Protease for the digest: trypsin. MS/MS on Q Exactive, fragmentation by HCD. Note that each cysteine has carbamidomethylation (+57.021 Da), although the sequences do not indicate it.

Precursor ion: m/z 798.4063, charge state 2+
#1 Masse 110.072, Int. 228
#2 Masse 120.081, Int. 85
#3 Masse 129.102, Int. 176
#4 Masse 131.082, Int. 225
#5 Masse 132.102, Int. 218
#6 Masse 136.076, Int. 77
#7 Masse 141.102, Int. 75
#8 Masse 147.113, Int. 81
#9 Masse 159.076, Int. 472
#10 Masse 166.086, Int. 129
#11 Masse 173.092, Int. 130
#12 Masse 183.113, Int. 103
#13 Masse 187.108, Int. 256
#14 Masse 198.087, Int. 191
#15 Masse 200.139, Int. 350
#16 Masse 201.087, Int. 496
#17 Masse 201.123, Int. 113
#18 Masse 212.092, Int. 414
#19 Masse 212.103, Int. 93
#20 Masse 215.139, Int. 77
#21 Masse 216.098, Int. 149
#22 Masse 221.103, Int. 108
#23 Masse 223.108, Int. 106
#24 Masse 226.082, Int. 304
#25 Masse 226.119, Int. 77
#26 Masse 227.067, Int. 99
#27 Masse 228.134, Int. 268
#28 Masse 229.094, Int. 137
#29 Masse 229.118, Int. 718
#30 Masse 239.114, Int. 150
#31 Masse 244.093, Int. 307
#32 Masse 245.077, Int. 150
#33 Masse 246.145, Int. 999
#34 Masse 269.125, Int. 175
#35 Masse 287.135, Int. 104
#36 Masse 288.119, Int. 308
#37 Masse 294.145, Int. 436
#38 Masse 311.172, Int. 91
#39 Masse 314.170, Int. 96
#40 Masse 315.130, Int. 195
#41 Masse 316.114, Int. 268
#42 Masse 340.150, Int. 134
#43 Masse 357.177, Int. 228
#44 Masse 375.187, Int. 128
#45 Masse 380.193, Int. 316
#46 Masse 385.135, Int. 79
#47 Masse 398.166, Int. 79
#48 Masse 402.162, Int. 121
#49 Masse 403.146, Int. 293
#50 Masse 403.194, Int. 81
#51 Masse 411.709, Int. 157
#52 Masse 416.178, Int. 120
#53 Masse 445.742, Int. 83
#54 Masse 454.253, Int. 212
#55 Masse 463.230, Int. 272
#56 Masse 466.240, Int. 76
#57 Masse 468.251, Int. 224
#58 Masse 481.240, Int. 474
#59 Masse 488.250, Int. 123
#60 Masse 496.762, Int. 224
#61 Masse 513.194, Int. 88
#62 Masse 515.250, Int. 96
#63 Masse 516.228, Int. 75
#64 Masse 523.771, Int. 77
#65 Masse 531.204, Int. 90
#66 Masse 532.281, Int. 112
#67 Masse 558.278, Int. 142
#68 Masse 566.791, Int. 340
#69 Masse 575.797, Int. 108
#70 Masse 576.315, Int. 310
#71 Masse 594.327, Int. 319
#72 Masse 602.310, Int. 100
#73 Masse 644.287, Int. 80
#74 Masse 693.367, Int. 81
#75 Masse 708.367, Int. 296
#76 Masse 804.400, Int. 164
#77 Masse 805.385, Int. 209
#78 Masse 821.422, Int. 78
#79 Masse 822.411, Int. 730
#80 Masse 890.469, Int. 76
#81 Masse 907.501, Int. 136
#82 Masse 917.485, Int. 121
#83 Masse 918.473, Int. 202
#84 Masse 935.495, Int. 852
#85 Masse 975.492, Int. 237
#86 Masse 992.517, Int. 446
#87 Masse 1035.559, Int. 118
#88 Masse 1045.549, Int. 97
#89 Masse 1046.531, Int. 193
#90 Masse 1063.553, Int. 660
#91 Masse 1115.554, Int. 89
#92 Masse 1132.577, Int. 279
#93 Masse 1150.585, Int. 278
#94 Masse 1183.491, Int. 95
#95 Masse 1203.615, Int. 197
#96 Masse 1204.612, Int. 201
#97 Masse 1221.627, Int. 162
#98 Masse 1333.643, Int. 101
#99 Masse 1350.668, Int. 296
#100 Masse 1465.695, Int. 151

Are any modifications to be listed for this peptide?
No, nothing to report.

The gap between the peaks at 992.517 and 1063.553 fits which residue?
The gap comes to 71.036. The residue that fits is alanine (A), residue mass 71.037.

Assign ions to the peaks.
132.102 = y1 +L, 246.145 = y2 +N, 375.187 = y3 +E, 380.193 = b3 +LEH, 481.240 = b4 +T, 594.327 = b5 +I, 708.367 = b6 +N, 822.411 = b7 +N, 411.709 = b7^2+, 935.495 = b8 +L, 468.251 = b8^2+, 992.517 = b9 +G, 496.762 = b9^2+, 1063.553 = b10 +A, 532.281 = b10^2+, 1150.585 = b11 +S, 575.797 = b11^2+, 1221.627 = b12 +A, 1350.668 = b13 +E, 228.134 = y2-H2O, 229.118 = y2-NH3, 357.177 = y3-H2O, 515.250 = y5-H2O, 516.228 = y5-NH3, 644.287 = y7-NH3, 1465.695 = y14-NH3, 463.230 = b4-H2O, 576.315 = b5-H2O, 804.400 = b7-H2O, 805.385 = b7-NH3, 403.194 = b7-NH3^2+, 917.485 = b8-H2O, 918.473 = b8-NH3, 975.492 = b9-NH3, 488.250 = b9-NH3^2+, 1045.549 = b10-H2O, 1046.531 = b10-NH3, 523.771 = b10-NH3^2+, 1132.577 = b11-H2O, 566.791 = b11-H2O^2+, 1203.615 = b12-H2O, 602.310 = b12-H2O^2+, 1333.643 = b13-NH3, 215.139 = a2, 907.501 = a8, 1035.559 = a10, 131.082 = int(AS-CO), 159.076 = int(AS), 173.092 = int(AE-CO), 198.087 = int(GAS-H2O), 201.087 = int(AE), 216.098 = int(GAS), 221.103 = int(HT-H2O), 226.082 = int(EN-H2O), 229.094 = int(NN), 239.114 = int(HT), 244.093 = int(EN), 287.135 = int(GASA), 288.119 = int(SAE), 315.130 = int(AEN), 402.162 = int(SAEN), 466.240 = int(HTIN), 110.072 = imm H, 1204.612 = b12-H2O iso1

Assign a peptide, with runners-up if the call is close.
{"LEHTINNLGASAENL": 0.99}